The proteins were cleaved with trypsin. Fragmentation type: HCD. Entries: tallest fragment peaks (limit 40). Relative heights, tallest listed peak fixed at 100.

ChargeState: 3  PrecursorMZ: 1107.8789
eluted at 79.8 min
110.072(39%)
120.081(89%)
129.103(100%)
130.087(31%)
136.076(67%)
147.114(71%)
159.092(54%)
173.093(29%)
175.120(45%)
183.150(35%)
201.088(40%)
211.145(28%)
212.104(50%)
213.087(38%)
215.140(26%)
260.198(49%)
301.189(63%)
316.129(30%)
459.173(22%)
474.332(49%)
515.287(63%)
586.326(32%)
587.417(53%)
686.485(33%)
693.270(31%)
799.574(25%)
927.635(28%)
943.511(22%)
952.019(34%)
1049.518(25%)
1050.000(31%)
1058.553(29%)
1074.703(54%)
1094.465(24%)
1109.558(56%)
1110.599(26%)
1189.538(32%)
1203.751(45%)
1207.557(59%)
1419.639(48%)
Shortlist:
  AEEEYAKN[+0.9840]GTIPDPNSTDNAEFQLVLTIIK: strong, 95%
Modified residues: deamidation on N8 | Molecular formula: C146H229N35O53 | Calculated monoisotopic mass: 3320.6300 Da | Matched intensity: 71% | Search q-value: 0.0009 | Neutral mass: 3320.615 Da
Interpreted peaks:
120.081,immonium F
129.103,y1-H2O
130.087,y1-NH3
136.076,immonium Y
147.114,y1
173.093,a2
183.150,internal IP-CO
201.088,b2
211.145,internal IP
212.104,internal PN
213.087,internal PD
215.140,internal TI
260.198,y2
459.173,b4
474.332,y4
587.417,y5
686.485,y6
693.270,b6
799.574,y7
927.635,y8
943.511,y17-NH3²⁺
952.019,y17²⁺
1074.703,y9
1094.465,b10
1189.538,b11-H2O
1203.751,y10
1207.557,b11
1419.639,b13